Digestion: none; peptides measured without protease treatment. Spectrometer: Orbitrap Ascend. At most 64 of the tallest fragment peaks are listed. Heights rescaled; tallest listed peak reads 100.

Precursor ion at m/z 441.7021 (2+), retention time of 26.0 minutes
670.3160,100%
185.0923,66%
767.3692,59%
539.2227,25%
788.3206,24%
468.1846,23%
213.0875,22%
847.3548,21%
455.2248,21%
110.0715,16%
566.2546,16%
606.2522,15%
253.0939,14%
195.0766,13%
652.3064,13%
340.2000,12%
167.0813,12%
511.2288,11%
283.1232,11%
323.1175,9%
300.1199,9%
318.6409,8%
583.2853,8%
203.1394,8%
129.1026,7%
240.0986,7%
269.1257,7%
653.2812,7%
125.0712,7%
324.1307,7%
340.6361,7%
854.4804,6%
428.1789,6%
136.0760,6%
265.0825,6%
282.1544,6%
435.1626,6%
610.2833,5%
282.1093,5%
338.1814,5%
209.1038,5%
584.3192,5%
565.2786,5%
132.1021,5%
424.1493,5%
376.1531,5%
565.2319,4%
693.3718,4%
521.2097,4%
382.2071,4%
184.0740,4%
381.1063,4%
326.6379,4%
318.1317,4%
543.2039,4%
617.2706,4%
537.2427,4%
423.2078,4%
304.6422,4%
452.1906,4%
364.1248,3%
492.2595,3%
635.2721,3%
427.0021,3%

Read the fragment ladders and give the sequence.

The precursor appears at m/z 441.7021 with charge 2+; its neutral mass is 881.390 Da.

Reading the y ions from the C-terminus, with water plus a proton (19.018) as the start:
y1 132.1021: +113.0843 = L/I
y2 203.1394: +71.0373 = A
y3 340.2000: +137.0606 = H
y4 455.2248: +115.0248 = D
y5 583.2853: +128.0605 = Q
y6 670.3160: +87.0307 = S
y7 767.3692: +97.0532 = P
MH+ - last y ion: 115.03 = D

b ions: N-terminus first, starting mass one proton (1.007):
b2 213.0875: +212.0802 = a gap, perhaps D + P
b3 300.1199: +87.0324 = S
b4 428.1789: +128.0590 = Q
b5 543.2039: +115.0250 = D
What remains between the final b ion and the whole peptide (MH+, less water)? 321.18 = an unassigned stretch

The peptide in the match is DPSQDHAL, at 881.388 Da by calculation. Note that the steps do not separate L from I.

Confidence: near certain
Fragment matches: 110.0715 = imm H; 132.1021 = y1; 185.0923 = a2; 195.0766 = b2-18; 203.1394 = y2; 209.1038 = internal HA; 213.0875 = b2; 253.0939 = internal DH; 282.1093 = b3-18; 300.1199 = b3; 324.1307 = internal DHA; 340.2000 = y3; 340.6361 = b6^2; 376.1531 = b7^2; 428.1789 = b4; 452.1906 = internal QDHA; 455.2248 = y4; 468.1846 = internal SQDH; 543.2039 = b5; 565.2786 = y5-18; 566.2546 = y5-17; 583.2853 = y5; 652.3064 = y6-18; 670.3160 = y6; 767.3692 = y7